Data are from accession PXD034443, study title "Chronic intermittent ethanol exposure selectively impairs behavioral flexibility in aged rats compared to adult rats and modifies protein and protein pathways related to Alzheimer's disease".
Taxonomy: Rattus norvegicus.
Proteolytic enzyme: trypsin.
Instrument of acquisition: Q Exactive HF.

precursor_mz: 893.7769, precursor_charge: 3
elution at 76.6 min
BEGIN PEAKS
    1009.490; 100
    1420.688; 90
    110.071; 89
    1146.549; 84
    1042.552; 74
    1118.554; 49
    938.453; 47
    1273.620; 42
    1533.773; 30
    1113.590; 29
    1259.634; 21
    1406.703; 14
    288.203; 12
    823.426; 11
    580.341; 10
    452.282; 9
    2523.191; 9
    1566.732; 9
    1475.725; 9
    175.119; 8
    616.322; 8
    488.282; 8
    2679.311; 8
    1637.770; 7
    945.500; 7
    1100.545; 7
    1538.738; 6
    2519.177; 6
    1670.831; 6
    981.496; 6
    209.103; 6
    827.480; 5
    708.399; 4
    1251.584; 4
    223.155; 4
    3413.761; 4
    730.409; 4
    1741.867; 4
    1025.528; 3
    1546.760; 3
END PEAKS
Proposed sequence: (tmtpro)-FQQDDAHIFC(cam)APSQLEAEIR
Estimated confidence: 0.99
Mods: a TMTpro tag on the N-terminus and carbamidomethylation on C10
Share of listed intensity explained: 93%
Protein match: Threonine--tRNA ligase, mitochondrial (Tars2, Q68FW7)
Residues: 459-478
Species: Rattus norvegicus
Measured neutral mass: 2678.309 Da
Stretches of unproven order: S13-Q14, L15-E16, A17-E18
Assignments: b6 (1009.490), y12 (1420.688), imm H (110.071), b7 (1146.549), y9 (1042.552), a7 (1118.554), b5 (938.453), y11 (1273.620), y13 (1533.773), y10 (1113.590), b8 (1259.634), b9 (1406.703), y2 (288.203), b4 (823.426), b2 (580.341), b1 (452.282), b10 (1566.732), y1 (175.119), y4 (488.282), prec (2679.311), b11 (1637.770), y8 (945.500), a10 (1538.738), y14 (1670.831), a6 (981.496), internal AH (209.103), b3 (708.399), y6 (730.409), y15 (1741.867), y9-NH3 (1025.528)